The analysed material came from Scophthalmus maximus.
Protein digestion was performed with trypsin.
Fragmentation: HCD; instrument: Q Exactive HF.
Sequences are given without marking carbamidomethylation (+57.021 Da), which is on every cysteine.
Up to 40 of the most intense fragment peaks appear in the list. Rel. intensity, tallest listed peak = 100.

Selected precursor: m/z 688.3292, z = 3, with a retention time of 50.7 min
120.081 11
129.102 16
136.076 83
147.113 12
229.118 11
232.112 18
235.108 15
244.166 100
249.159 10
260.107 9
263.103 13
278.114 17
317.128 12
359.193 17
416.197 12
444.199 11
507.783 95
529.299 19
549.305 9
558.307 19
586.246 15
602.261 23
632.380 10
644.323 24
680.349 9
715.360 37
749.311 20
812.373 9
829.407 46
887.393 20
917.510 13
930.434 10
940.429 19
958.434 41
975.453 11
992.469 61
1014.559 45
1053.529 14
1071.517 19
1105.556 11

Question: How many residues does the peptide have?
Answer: It contains 20 residues.

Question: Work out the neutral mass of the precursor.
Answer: Taking the proton mass 1.00728 off the m/z and then multiplying by 3 gives 2061.966 Da.

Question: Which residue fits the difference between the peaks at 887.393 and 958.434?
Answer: Observed 71.041, residue mass 71.037, matched to alanine (A).

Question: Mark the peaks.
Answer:
- 147.113: y1 +K
- 244.166: y2 +P
- 359.193: y3 +D
- 529.299: y5 +GI
- 644.323: y6 +D
- 715.360: y7 +A
- 829.407: y8 +N
- 992.469: y9 +Y
- 1105.556: y10 +I
- 260.107: b2 +CV
- 317.128: b3 +G
- 416.197: b4 +V
- 602.261: b6 +GE
- 887.393: b9 +IDG
- 958.434: b10 +A
- 1071.517: b11 +I
- 129.102: y1-H2O
- 940.429: b10-H2O
- 232.112: a2
- 930.434: a10
- 229.118: ID internal
- 278.114: YN internal
- 136.076: imm(Y)

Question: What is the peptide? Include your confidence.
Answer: CVGVGEIDGAIYNADGIDPK (firm, 99%)

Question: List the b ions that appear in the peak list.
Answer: b2, b3, b4, b6, b9, b10 and b11.

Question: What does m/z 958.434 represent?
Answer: Peak m/z 958.434 -> b10: the first 10 residues (CVGVGEIDGA), charge 1+.

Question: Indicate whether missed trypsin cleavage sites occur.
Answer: No missed sites.

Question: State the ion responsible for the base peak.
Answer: The peak at m/z 244.166 is assigned to y2, which represents the last 2 residues (PK), charge 1+.